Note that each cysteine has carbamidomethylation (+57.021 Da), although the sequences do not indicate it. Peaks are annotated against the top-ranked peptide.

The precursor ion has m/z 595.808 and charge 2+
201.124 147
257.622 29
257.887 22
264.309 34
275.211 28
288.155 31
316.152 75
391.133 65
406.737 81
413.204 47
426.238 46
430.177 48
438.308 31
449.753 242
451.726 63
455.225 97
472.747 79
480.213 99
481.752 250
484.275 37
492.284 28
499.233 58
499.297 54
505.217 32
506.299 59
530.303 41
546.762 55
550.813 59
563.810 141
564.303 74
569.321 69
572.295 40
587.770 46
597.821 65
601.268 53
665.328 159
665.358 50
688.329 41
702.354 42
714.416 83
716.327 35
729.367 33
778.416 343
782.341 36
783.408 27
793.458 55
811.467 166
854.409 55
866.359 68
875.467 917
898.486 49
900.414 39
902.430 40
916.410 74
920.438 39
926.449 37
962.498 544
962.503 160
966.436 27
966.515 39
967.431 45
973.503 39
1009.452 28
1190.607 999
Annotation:
mz,ion
275.21,y2 +KK
665.33,y6
778.42,y7 +L
875.47,y8 +P
962.50,y9 +S
481.75,y9(2+)
316.15,b3 +DLS
413.20,b4 +P
916.41,b9
714.42,y7-64
811.47,y8-64
449.75,y9-64(2+)
472.75,y9-18(2+)
201.12,a2
288.16,a3
563.81,prec-64(2+)
1190.61,prec
601.27,int PLAGM(+15.99)D
Sequence: DLSPLAGM(+15.99)DKK (99%)
Mods: oxidation on M8
Intensity explained: 65%
Source protein: Small ribosomal subunit protein uS3 (rpsC, A5FMZ4)
Organism: Flavobacterium johnsoniae
Measured neutral mass: 1189.601 Da

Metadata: The sample is from Flavobacterium johnsoniae. Sample conditions: medium: CYE medium. The proteins had been digested by trypsin. MS used: timsTOF Pro.